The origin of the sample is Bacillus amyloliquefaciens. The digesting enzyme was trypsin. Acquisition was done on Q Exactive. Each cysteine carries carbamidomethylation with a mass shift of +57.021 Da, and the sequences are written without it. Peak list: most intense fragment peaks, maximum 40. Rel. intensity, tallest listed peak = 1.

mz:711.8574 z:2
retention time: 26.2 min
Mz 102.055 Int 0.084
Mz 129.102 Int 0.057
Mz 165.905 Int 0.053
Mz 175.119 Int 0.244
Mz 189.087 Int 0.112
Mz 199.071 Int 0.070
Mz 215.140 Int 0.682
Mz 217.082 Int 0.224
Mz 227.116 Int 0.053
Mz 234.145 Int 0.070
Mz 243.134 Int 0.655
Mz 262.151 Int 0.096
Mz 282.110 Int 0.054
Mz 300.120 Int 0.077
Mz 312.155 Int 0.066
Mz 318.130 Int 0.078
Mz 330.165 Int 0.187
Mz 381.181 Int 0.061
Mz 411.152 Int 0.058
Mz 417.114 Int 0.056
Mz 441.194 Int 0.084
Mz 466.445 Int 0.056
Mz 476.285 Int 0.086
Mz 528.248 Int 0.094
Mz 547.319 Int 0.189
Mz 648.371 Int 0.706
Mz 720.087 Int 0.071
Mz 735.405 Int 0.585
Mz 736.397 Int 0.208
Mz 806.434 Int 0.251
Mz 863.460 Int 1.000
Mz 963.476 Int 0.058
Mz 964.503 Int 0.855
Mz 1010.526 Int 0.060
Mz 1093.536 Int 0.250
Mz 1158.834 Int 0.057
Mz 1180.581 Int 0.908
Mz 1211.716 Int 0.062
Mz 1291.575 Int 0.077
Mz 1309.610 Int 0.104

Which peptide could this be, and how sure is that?
IESETGASTATISR - 99%

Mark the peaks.
- y1 +R, 175.119
- y2 +S, 262.151
- y4 +TI, 476.285
- y5 +A, 547.319
- y6 +T, 648.371
- y7 +S, 735.405
- y8 +A, 806.434
- y9 +G, 863.460
- y10 +T, 964.503
- y11 +E, 1093.536
- y12 +S, 1180.581
- y13 +E, 1309.610
- b2 +IE, 243.134
- b3 +S, 330.165
- b3-18, 312.155
- b4-18, 441.194
- a2, 215.140
- int. ST, 189.087
- int. ES-18, 199.071
- int. ES, 217.082
- int. SET-18, 300.120
- int. SET, 318.130
- imm. E, 102.055

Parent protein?
YerC/YecD family TrpR-related protein (BKP66_17835, A0A9Q5JPR5), residues 62 to 75.

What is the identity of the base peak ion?
The identity of the m/z 863.460 peak is y9: the last 9 residues (GASTATISR), charge 1+.

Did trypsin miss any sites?
No, none.